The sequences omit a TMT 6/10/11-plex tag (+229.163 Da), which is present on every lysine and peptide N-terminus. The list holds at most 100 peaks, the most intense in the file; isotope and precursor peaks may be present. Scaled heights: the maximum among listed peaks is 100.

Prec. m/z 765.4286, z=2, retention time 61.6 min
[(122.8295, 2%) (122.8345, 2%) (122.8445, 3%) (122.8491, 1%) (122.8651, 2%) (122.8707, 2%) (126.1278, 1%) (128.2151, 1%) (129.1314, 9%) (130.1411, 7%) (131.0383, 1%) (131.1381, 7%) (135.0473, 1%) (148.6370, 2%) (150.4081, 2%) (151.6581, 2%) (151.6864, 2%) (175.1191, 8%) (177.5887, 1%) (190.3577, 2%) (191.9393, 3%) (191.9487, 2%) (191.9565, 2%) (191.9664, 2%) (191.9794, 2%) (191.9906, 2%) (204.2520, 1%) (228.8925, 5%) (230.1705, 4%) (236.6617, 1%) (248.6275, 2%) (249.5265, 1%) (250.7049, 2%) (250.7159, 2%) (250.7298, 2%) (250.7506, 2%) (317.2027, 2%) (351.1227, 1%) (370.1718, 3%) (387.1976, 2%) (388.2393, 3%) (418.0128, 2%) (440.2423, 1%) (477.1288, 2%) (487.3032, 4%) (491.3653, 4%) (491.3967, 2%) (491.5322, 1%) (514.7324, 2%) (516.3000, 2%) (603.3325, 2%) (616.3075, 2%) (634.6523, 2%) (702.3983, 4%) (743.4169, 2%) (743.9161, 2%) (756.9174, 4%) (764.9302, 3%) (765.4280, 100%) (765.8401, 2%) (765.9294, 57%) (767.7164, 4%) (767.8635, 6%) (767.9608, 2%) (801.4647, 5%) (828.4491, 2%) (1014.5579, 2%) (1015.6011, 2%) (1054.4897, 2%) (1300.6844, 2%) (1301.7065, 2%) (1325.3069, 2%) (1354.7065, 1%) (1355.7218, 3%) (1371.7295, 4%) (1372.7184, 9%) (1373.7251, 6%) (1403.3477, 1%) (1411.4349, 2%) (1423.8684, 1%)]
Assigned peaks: {"175.1191": "y1 +R", "387.1976": "y3 +PD", "616.3075": "y5 +TQ", "828.4491": "y7 +VL", "1014.5579": "y9 +SV", "317.2027": "b1 +S", "388.2393": "b2 +A", "516.3000": "b3 +Q", "603.3325": "b4 +S", "702.3983": "b5 +V", "801.4647": "b6 +V", "1015.6011": "b8 +LT", "1355.7218": "b11 +QPD", "370.1718": "y3-17", "756.9174": "precursor-17^2+", "765.4280": "precursor^2+", "230.1705": "whole tag", "126.1278": "reporter ion", "129.1314": "reporter ion", "130.1411": "reporter ion", "131.1381": "reporter ion", "765.9294": "precursor^2+ 13C"}
Best match: SAQSVVLTQPDR
Conf.: 99%
Other candidates: none
Monoisotopic mass: 1528.8412 Da | Error: +0.9 ppm | Share of listed intensity explained: 63% | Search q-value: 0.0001 | Protein's organism: Lacticaseibacillus rhamnosus

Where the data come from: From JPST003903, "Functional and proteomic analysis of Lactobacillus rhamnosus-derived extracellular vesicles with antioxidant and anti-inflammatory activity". The sample was taken from Lacticaseibacillus rhamnosus. Experimental condition: strain: BS-Pro-8 (KCTC 15876BP); material: bacterial vesicles (extracellular vesicles and cell-derived vesicles, pooled); method: TMT 6-plex, nano-LC C18, Orbitrap Exploris 480; tmt channels: extracellular vesicles and cell-derived vesicles. The enzyme used for digestion was trypsin. Fragmentation: HCD.